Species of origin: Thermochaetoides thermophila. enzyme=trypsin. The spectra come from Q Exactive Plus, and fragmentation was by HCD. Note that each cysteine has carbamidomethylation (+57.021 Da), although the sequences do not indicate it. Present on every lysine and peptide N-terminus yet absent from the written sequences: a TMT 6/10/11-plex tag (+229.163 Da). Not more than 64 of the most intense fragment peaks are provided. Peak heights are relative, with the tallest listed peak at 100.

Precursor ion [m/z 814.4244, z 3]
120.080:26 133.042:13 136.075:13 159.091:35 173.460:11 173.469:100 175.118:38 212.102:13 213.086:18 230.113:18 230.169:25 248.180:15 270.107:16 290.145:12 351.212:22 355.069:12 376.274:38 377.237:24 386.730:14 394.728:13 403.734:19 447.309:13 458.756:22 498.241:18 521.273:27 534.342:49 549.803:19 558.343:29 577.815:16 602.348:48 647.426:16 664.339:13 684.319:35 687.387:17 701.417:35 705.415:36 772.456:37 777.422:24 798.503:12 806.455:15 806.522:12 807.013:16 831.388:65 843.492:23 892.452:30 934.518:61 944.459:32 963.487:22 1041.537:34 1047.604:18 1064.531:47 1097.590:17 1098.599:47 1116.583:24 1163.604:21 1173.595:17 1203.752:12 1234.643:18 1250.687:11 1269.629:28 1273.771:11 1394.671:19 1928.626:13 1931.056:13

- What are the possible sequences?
    QSIFTQICAVTADLFEAAAR: 0.99

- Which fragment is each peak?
  120.080: Imm-F
133.042: Imm-C(cam)
175.118: y_1
230.169: cleaved tag
558.343: b_3
664.339: y_6
705.415: b_4
777.422: y_7
806.455: b_5
892.452: y_8
934.518: b_6
963.487: y_9
1047.604: b_7
1064.531: y_10
1163.604: y_11
1234.643: y_12
1394.671: y_13

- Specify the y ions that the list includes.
  y1, y6, y7, y8, y9, y10, y11, y12 and y13.

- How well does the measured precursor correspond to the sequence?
  The calculated m/z comes out at 814.4281, for an error of -4.5 ppm.